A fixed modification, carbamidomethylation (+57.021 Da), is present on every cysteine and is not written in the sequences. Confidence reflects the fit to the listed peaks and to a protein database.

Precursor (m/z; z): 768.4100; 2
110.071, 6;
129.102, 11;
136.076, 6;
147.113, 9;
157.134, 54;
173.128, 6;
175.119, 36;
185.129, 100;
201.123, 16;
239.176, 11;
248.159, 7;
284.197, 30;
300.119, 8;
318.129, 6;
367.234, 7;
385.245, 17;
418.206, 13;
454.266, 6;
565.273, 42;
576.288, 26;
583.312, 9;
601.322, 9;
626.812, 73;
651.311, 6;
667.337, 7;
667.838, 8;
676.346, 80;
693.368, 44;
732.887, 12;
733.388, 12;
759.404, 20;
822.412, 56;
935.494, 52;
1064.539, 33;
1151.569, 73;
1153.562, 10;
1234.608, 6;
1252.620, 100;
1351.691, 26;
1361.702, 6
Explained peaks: y1 +R at 175.119, y3 +QD at 418.206, y4 +F at 565.273, y5 +K at 693.368, y6 +E at 822.412, y7 +L at 935.494, y8 +E at 1064.539, y9 +S at 1151.569, y9++ at 576.288, y10 +T at 1252.620, y10++ at 626.812, y11 +V at 1351.691, y11++ at 676.346, y12++ +L at 732.887, b2 +AL at 185.129, b3 +V at 284.197, b4 +T at 385.245, b6 +SE at 601.322, b12 at 1361.702, y10-H2O at 1234.608, y11-H2O++ at 667.337, y11-NH3++ at 667.838, b4-H2O at 367.234, b5-H2O at 454.266, b6-H2O at 583.312, a2 at 157.134, prec-H2O++ at 759.404, int VT-CO at 173.128, int VT at 201.123, int TSE-H2O at 300.119, int TSE at 318.129, y12++ 13C at 733.388
Best match: ALVTSELEKFQDR
Assignment confidence: secure
Alternatives: none in contention
Modifications: none
Precursor error: +4.1 ppm
Source protein: Protein FAM136A (FAM136A, Q96C01)
Residues: 66-78
Organism: Homo sapiens
Neutral mass: 1534.805 Da
Residues whose order the peaks leave open: Q11-D12

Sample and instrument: The sample was sourced from Homo sapiens. Fragmentation technique: HCD.